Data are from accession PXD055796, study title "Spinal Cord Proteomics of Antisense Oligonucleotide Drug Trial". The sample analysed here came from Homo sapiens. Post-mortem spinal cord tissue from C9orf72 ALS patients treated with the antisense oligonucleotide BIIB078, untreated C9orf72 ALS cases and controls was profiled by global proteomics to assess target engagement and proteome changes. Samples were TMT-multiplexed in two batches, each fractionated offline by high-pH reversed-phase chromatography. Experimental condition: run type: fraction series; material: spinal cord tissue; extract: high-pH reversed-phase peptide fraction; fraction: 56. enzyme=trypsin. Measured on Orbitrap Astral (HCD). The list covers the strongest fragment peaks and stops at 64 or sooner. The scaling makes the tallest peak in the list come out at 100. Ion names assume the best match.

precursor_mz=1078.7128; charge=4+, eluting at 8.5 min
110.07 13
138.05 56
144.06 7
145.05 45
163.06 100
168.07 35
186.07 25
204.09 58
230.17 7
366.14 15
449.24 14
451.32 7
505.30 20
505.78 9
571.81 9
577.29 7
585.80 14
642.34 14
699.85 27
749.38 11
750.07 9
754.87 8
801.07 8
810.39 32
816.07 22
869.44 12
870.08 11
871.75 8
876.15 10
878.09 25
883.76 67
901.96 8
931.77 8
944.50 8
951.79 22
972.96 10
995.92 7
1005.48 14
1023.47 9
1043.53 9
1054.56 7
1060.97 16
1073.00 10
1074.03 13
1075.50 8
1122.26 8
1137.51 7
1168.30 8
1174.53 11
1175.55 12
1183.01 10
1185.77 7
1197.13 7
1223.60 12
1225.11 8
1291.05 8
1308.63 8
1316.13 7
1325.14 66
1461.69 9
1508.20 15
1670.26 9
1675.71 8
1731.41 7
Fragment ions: 505.30 (b2) | 449.24 (b6 2+) | 505.78 (b7 2+) | 585.80 (b8 2+) | 642.34 (b9 2+) | 699.85 (b10 2+) | 749.38 (b11 2+) | 138.05 (HexNAc fragment) | 144.06 (HexNAc fragment) | 168.07 (HexNAc-2H2O) | 186.07 (HexNAc-H2O) | 204.09 (HexNAc) | 366.14 (HexHexNAc) | 816.07 (Y0 3+) | 883.76 (Y1 3+) | 1005.48 (Y3 3+) | 1223.60 (Y0 2+) | 1325.14 (Y1 2+) | 110.07 (Imm-H)
Top hit: [TMTpro]-AEPGTHLC[Carbamidomethyl]IDVEDAMN[Glycan:HexNAc2Hex9]ITR via the M+1 peak (very likely, 90%)
Mods: a TMTpro tag on the N-terminus, carbamidomethylation on C8 and an N-glycan of composition HexNAc2Hex9 on N16
Molecular formula: C166[13C]7H285N29[15N]2O90S2
Monoisotopic mass: 4309.8294 Da
Species: Homo sapiens